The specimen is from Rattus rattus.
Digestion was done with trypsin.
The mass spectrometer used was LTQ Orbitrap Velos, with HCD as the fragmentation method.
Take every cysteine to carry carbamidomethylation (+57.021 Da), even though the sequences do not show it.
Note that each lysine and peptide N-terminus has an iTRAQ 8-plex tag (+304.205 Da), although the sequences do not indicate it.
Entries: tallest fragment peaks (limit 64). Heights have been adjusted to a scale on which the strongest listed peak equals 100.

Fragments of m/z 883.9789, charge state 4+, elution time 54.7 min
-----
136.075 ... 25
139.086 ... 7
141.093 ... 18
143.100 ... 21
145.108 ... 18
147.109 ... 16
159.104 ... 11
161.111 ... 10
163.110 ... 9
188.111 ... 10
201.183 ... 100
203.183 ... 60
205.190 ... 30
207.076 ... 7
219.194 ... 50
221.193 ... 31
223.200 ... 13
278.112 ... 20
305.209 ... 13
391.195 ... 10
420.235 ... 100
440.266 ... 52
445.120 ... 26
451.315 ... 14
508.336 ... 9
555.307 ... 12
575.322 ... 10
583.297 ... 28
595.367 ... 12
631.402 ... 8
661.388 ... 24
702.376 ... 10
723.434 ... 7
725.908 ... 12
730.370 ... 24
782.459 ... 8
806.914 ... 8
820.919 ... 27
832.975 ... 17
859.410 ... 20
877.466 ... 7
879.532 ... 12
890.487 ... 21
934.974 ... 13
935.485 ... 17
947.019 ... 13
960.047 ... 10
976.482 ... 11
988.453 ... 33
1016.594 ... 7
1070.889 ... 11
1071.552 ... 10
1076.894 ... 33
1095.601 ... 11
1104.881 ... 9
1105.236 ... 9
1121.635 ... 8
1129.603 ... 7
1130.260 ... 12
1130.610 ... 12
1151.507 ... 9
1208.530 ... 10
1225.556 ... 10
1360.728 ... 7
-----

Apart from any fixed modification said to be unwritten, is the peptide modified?
No modifications to list.

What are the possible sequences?
DYFEEYGKIDTIEIITDRQSGK
ID confidence: near certain
Competing matches: n/a

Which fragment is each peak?
420.235 -> b1; 440.266 -> y5 2+; 988.453 -> b5; 583.297 -> b2; 820.919 -> b8 2+; 136.075 -> Y immonium; 730.370 -> b3; 661.388 -> y9 2+; 890.487 -> y13 2+; 859.410 -> b4; 935.485 -> b10 2+ isotope; 832.975 -> y12 2+; 451.315 -> y1; 305.209 -> cleaved tag; 934.974 -> b10 2+; 947.019 -> y14 2+; 555.307 -> a2; 879.532 -> y5; 725.908 -> y10 2+; 595.367 -> y3; 976.482 -> b11-H2O 2+; 1095.601 -> y7; 1208.530 -> b7; 702.376 -> a3; 508.336 -> y2; 1151.507 -> b6; 782.459 -> y11 2+; 877.466 -> b9 2+; 723.434 -> y4

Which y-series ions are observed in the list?
y1, y2, y3, y4, y5, y7, y9, y10, y11, y12, y13 and y14.

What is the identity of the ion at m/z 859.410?
The identity of the m/z 859.410 peak is b4: the first 4 residues (DYFE), charge 1+.

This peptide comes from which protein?
Heterogeneous nuclear ribonucleoproteins A2/B1 (Hnrnpa2b1, A7VJC2, Rattus norvegicus), residues 130 to 151.

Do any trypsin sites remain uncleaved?
2 (after K8 and R18).